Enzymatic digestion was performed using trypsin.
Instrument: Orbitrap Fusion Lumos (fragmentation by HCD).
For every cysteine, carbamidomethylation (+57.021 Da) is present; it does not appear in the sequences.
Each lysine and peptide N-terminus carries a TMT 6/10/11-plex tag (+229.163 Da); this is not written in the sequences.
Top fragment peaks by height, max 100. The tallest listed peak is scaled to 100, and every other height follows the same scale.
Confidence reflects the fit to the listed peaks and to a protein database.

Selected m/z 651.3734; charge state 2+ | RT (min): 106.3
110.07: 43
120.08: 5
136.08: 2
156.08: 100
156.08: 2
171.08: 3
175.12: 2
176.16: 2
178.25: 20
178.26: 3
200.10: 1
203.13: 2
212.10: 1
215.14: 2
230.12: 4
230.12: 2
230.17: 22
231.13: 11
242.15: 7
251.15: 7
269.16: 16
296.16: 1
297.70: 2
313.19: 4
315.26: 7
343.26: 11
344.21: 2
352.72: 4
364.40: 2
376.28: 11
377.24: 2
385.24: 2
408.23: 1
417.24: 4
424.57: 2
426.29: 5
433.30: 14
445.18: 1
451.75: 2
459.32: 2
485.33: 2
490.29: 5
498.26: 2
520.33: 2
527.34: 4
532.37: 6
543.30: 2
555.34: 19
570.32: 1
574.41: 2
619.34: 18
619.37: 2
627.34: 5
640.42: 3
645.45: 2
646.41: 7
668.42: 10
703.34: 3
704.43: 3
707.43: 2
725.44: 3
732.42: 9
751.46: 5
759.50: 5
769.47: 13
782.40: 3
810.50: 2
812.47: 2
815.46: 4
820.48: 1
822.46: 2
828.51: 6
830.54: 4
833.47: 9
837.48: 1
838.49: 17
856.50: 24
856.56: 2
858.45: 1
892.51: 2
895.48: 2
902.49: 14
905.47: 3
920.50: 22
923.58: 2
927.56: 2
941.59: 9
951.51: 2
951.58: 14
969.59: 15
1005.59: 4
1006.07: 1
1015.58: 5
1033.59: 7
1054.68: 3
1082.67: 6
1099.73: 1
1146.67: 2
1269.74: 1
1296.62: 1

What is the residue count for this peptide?
9 amino acid residues.

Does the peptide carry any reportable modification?
Yes, it is modified: oxidation on M2.

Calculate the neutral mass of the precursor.
1300.732 Da. Working: subtract the proton mass 1.00728 from the m/z, then multiply by 2.

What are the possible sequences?
1. LM(ox)EITSLLH, probability 0.99

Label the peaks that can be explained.
  110.07 Imm-H
  156.08 y1
  215.14 int(IT)
  230.17 tag ion
  251.15 y2-H2O
  269.16 y2
  315.26 a1
  343.26 b1
  426.29 b2-CH4SO
  490.29 b2
  555.34 b3-CH4SO
  570.32 y5
  619.34 b3
  619.37 p-CH4SO++
  668.42 b4-CH4SO
  704.43 a4
  732.42 b4
  769.47 b5-CH4SO
  815.46 b5-H2O
  833.47 b5
  856.50 b6-CH4SO
  892.51 a6
  902.49 b6-H2O
  920.50 b6
  969.59 b7-CH4SO
  1005.59 a7
  1015.58 b7-H2O
  1033.59 b7
  1082.67 b8-CH4SO
  1146.67 b8